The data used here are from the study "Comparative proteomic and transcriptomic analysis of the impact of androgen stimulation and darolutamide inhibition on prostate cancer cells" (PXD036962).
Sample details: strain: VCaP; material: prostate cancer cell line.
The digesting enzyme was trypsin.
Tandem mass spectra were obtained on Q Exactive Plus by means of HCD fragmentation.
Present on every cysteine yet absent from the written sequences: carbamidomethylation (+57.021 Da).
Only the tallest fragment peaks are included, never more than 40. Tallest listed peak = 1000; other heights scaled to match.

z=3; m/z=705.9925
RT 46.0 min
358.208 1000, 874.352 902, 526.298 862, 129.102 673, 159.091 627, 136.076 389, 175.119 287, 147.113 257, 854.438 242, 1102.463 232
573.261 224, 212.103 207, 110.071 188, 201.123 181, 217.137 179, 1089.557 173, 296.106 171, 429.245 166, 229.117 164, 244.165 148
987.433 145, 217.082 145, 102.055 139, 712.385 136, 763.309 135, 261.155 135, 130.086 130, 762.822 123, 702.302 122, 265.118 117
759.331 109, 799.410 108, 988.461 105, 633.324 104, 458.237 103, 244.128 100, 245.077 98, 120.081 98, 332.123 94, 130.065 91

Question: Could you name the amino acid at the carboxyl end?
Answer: That is lysine (K).

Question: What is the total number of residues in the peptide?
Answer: 19 residues.

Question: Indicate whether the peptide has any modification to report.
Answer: No.

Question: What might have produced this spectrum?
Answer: TRAEDEGDLDTNSWPAPNK [0.99]

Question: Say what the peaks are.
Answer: y3 358.208, b8 874.352, y5 526.298, y1-H2O 129.102, imm W 159.091, y1 147.113, b10 1102.463, b5 573.261, int. PN 212.103, int. DL-CO 201.123, y4 429.245, int. DL 229.117, b9 987.433, int. DT 217.082, imm E 102.055, y2 261.155, y1-NH3 130.086, b6 702.302, b7 759.331, y7 799.410, b4 458.237, y2-NH3 244.128, int. ED 245.077